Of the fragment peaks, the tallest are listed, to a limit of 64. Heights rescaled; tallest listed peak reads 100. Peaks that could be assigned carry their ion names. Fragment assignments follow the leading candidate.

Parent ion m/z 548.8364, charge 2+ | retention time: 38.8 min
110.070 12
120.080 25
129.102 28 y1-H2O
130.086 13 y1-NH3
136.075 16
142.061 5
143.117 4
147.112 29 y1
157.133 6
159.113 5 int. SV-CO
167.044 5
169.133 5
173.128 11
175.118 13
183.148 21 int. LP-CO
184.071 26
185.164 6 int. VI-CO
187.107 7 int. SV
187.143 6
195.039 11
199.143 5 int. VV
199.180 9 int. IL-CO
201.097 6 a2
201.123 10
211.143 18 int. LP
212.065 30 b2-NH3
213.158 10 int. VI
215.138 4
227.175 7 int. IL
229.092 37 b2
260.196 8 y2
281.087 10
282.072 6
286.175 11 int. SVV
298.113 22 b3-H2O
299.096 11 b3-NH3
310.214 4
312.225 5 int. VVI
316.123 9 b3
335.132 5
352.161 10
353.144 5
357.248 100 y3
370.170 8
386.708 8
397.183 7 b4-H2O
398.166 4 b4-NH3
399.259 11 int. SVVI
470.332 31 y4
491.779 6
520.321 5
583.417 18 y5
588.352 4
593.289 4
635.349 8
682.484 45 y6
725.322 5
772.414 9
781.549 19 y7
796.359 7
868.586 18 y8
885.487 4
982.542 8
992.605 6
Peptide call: NNSVVILPIK
Match confidence: secure, 99%
PTMs: none
Theoretical neutral mass: 1095.6652 Da
Bonds covered: 8 of 9
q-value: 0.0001

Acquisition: The peptides come from proteins digested with trypsin. Mass spectrometer: Orbitrap Exploris 480. Fragmentation method: HCD.